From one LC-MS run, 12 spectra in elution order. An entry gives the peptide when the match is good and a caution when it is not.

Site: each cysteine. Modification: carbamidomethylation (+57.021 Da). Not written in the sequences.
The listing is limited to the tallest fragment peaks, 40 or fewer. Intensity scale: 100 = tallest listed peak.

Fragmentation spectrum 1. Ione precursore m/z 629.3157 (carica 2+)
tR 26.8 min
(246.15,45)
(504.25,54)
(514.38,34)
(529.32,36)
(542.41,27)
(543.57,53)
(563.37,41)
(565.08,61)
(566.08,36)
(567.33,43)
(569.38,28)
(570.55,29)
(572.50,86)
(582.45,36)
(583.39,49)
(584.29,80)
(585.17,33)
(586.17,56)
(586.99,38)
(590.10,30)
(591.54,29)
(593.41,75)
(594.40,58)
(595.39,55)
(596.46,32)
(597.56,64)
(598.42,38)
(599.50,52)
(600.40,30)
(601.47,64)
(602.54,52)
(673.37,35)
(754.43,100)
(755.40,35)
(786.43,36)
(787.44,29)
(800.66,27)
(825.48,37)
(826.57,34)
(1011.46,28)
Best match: LGSSSAHLEEAR with an M+1 precursor
Confidence: secure
Molecular formula: C51H85N17O20; Bonds covered: 5 of 11; Species: Trypanosoma cruzi
Matched peaks: 246.15 y2, 504.25 y4, 754.43 y6, 825.48 y7, 572.50 y11++, 1011.46 b10, 755.40 y6 13C

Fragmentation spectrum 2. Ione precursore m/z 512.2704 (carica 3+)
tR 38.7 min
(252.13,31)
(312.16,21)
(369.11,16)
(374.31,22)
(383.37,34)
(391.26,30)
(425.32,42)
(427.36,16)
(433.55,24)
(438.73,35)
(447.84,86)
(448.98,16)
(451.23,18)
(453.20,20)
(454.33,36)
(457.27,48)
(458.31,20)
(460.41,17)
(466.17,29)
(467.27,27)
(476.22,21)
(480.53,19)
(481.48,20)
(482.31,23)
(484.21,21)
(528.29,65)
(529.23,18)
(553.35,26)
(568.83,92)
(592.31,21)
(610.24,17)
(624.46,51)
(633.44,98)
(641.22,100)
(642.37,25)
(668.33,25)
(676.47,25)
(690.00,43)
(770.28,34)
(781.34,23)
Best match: [+27.9949]-KLEAASHELANAPR
Confidence: probable
Molecular formula: C65H107N21O22; Error: -0.4 ppm; Bonds covered: 8 of 13; Species: Trypanosoma cruzi
Matched peaks: 457.27 y4, 528.29 y5, 641.22 y6, 770.28 y7, 454.33 y8++, 568.83 y11++, 633.44 y12++, 690.00 y13++, 460.41 y13+++, 383.37 b7++, 447.84 b8++, 252.13 b2-H2O, 453.20 b4-NH3, 610.24 b6-H2O, 374.31 b7-H2O++, 458.31 y4 13C, 529.23 y5 13C, 642.37 y6 13C

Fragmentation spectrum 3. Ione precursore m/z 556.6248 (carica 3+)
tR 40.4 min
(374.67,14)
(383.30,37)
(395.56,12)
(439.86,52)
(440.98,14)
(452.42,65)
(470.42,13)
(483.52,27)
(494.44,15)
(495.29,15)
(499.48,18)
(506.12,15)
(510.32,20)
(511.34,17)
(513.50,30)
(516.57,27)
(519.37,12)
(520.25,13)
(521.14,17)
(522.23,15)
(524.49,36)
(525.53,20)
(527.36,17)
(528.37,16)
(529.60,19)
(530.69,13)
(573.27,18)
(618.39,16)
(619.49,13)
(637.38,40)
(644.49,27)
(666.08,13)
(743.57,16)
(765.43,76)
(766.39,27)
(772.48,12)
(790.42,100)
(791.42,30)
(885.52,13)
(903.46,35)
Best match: AHVSEIQIN[+0.9840]GGTIAEK
Confidence: probable
Molecular formula: C71H118N20O26; Error: -0.0 ppm; Bonds covered: 4 of 15; Species: Trypanosoma cruzi
Matched peaks: 618.39 y6, 790.42 y8, 903.46 y9, 452.42 y9++, 516.57 y10++, 765.43 b7, 383.30 b7++, 439.86 b8++, 637.38 b6 or y12++, 766.39 b7 13C, 791.42 y8 13C

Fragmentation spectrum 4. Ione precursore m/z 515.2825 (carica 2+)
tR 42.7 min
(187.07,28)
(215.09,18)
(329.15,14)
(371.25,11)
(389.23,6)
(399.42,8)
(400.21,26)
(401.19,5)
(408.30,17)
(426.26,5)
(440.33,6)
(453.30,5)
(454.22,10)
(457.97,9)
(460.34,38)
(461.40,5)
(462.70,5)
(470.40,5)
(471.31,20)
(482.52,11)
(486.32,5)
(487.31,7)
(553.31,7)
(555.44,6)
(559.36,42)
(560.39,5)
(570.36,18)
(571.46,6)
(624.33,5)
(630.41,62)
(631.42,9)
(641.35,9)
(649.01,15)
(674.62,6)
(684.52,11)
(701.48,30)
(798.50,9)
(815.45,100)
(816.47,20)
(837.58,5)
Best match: DVNAAVAT[+27.9949]IK
Confidence: probable
Molecular formula: C44H76N12O16; Error: +0.2 ppm; Bonds covered: 7 of 9
Matched peaks: 389.23 y3, 460.34 y4, 559.36 y5, 630.41 y6, 701.48 y7, 815.45 y8, 408.30 y8++, 457.97 y9++, 215.09 b2, 329.15 b3, 400.21 b4, 471.31 b5, 570.36 b6, 641.35 b7, 371.25 y3-H2O, 684.52 y7-NH3, 798.50 y8-NH3, 453.30 b5-H2O, 454.22 b5-NH3, 553.31 b6-NH3, 624.33 b7-NH3, 187.07 a2, 401.19 b4 13C, 461.40 y4 13C, 560.39 y5 13C, 571.46 b6 13C, 631.42 y6 13C, 816.47 y8 13C

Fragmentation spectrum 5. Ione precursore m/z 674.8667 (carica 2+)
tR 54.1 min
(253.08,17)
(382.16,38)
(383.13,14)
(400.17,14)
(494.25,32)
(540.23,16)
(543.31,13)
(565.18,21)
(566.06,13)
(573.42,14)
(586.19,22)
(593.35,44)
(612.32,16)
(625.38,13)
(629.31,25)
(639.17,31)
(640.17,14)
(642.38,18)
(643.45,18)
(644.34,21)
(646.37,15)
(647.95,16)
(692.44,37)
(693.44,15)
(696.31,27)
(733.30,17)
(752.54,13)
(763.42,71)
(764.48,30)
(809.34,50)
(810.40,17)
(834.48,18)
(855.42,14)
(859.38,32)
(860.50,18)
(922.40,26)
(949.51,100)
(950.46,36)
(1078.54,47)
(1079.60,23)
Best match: [+27.9949]-NKEWAVVYIAK
Confidence: favoured
Competing matches: NK[+27.9949]EWAVVYIAK, outside chance
Species: Trypanosoma cruzi
Matched peaks (first sequence): 494.25 y4, 593.35 y5, 692.44 y6, 763.42 y7, 949.51 y8, 1078.54 y9, 540.23 y9++, 400.17 b3, 586.19 b4, 855.42 b7, 253.08 b2-H2O, 639.17 b5-H2O, 629.31 a5, 382.16 b3-H2O or y7++, 640.17 b5-H2O 13C, 693.44 y6 13C, 764.48 y7 13C, 950.46 y8 13C, 1079.60 y9 13C

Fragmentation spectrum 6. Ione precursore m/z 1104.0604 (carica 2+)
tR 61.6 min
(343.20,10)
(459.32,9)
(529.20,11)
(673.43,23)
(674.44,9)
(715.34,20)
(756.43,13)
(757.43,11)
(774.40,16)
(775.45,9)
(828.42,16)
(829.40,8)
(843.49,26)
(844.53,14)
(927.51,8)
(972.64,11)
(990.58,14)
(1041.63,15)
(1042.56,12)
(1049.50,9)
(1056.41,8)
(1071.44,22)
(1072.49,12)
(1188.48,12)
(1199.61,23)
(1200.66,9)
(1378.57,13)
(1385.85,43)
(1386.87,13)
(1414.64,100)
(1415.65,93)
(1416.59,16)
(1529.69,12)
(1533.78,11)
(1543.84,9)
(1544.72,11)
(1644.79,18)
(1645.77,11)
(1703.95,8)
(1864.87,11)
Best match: LLM[+15.9949]EGNFGEINEGLTLNVAR with an M+1 precursor
Confidence: probable
Molecular formula: C95H156N26O32S; Bonds covered: 7 of 19; Species: Trypanosoma cruzi
Matched peaks: 459.32 y4, 673.43 y6, 843.49 y8, 972.64 y9, 1199.61 y11, 1385.85 y13, 1703.95 y16, 1533.78 b14, 990.58 y18++ or b9-NH3, 844.53 y8 13C, 1200.66 y11 13C, 1386.87 y13 13C

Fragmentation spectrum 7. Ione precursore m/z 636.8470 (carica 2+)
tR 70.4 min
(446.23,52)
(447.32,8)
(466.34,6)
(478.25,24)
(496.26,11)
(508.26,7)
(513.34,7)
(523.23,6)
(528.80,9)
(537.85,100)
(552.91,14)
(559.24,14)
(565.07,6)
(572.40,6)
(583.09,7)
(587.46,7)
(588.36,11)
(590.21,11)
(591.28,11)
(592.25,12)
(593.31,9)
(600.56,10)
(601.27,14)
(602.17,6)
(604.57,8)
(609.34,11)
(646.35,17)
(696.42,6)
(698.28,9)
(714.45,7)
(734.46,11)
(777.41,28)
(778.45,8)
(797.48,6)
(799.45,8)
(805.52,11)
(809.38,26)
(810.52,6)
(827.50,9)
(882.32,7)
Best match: [+27.9949]-GIPSIMSLPTTK
Confidence: outside chance
Matched peaks: 446.23 y4, 559.24 y5, 646.35 y6, 777.41 y7, 537.85 y10++, 496.26 b5, 714.45 b7, 827.50 b8, 478.25 b5-H2O, 609.34 b6-H2O, 696.42 b7-H2O, 809.38 b8-H2O, 799.45 a8, 447.32 y4 13C, 778.45 y7 13C, 810.52 b8-H2O 13C

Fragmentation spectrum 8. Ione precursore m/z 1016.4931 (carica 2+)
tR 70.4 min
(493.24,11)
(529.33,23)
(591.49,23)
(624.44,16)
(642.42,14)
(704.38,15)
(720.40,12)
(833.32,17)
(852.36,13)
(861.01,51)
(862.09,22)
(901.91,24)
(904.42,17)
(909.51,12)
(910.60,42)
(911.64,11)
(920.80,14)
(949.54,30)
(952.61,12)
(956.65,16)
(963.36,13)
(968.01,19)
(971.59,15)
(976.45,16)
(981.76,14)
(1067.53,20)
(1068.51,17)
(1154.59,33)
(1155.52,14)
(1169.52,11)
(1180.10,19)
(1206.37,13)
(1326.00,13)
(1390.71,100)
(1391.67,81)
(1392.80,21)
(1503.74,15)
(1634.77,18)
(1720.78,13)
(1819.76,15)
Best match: VIVSN[+0.9840]GCFSYAEIAEMIK
Confidence: probable
Molecular formula: C90H142N20O29S2; Error: +1.2 ppm; Bonds covered: 8 of 17; Species: Trypanosoma cruzi
Matched peaks: 591.49 y5, 704.38 y6, 833.32 y7, 904.42 y8, 1067.53 y9, 1154.59 y10, 1720.78 y15, 861.01 y15++, 1819.76 y16, 910.60 y16++, 642.42 y11-H2O++, 1068.51 y9 13C, 1155.52 y10 13C

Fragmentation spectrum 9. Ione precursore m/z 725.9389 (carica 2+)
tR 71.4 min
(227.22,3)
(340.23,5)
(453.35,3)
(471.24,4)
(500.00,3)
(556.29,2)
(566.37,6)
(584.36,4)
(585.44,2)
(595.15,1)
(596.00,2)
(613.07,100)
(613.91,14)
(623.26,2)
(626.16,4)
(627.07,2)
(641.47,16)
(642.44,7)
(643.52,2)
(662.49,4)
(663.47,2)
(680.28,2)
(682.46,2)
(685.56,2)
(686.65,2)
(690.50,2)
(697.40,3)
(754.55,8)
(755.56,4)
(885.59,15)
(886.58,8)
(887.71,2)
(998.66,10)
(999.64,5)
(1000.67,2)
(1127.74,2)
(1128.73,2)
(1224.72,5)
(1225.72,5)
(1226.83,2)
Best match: [+27.9949]-VVPEIMIPLVGKK
Confidence: probable
Molecular formula: C68H119N15O17S; Error: +0.2 ppm; Bonds covered: 6 of 12; Species: Trypanosoma cruzi
Matched peaks: 641.47 y6, 754.55 y7, 885.59 y8, 998.66 y9, 500.00 y9++, 1224.72 y11, 613.07 y11++, 662.49 y12++, 227.22 b2, 453.35 b4, 566.37 b5, 697.40 b6, 642.44 y6 13C, 755.56 y7 13C, 886.58 y8 13C, 999.64 y9 13C, 1225.72 y11 13C

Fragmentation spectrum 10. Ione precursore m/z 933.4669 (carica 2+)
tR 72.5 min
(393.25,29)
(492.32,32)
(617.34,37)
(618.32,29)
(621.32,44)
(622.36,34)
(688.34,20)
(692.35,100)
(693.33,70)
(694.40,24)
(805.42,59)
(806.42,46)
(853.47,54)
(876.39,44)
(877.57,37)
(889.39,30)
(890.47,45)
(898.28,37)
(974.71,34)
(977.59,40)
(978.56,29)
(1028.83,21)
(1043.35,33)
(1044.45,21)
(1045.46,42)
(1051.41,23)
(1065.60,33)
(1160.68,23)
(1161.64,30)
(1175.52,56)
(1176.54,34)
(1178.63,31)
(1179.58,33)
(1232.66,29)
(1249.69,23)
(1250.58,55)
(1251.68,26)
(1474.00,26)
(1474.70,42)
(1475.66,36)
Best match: [+42.0106]-AVCMIANSTAIAEVFAR
Confidence: favoured
Matched peaks: 393.25 y3, 492.32 y4, 621.32 y5, 692.35 y6, 805.42 y7, 876.39 y8, 977.59 y9, 1178.63 y11, 1249.69 y12, 617.34 b5, 688.34 b6, 889.39 b8, 1160.68 y11-H2O, 1161.64 y11-NH3, 1232.66 y12-NH3, 978.56 y9 13C

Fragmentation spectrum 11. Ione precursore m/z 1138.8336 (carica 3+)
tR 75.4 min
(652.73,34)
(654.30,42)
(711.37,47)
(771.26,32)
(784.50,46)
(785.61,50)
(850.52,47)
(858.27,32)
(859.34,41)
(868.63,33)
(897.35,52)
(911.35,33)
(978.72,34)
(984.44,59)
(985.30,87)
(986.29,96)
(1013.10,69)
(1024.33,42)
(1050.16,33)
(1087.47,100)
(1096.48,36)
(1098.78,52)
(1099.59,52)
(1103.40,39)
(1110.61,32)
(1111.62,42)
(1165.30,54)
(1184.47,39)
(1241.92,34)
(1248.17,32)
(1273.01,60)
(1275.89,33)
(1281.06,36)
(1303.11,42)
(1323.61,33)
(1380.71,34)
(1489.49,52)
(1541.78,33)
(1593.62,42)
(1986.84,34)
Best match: AAITADQIAEEADFFSFGTNDLTQM[+15.9949]GCGFS[+27.9949]R
Confidence: outside chance
Matched peaks: 654.30 y5, 711.37 y6, 858.27 y7, 986.29 y8, 1087.47 y9, 911.35 y16++, 985.30 y17++, 784.50 b8, 984.44 b10, 1184.47 b12, 1593.62 b15, 1489.49 b28++

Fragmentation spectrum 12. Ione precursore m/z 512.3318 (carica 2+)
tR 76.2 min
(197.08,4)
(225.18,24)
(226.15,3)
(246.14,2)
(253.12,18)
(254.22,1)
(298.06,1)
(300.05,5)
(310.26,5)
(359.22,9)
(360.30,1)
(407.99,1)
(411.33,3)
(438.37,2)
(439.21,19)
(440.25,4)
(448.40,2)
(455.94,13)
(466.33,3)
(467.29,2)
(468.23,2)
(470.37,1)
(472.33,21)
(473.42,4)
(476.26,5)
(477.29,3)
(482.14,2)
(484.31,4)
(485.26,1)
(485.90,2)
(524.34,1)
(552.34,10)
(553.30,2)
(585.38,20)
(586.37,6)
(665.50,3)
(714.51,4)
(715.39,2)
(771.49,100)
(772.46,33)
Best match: [+26.0157]-ILGEIIIAR
Confidence: probable
Error: +0.2 ppm; Bonds covered: 6 of 8; Species: Trypanosoma cruzi
Matched peaks: 246.14 y2, 359.22 y3, 472.33 y4, 585.38 y5, 714.51 y6, 771.49 y7, 253.12 b2, 310.26 b3, 439.21 b4, 552.34 b5, 665.50 b6, 225.18 a2, 411.33 a4, 360.30 y3 13C, 440.25 b4 13C, 473.42 y4 13C, 553.30 b5 13C, 586.37 y5 13C, 715.39 y6 13C, 772.46 y7 13C

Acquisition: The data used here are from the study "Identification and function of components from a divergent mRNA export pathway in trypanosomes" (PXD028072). The sample comes from Trypanosoma cruzi Dm28c. Sample conditions: strain: Dm28c; genotype: wild type. Digestion protease: trypsin. The instrument in this experiment was LTQ Orbitrap XL ETD. Fragment masses are of low resolution, good to about 0.5 m/z.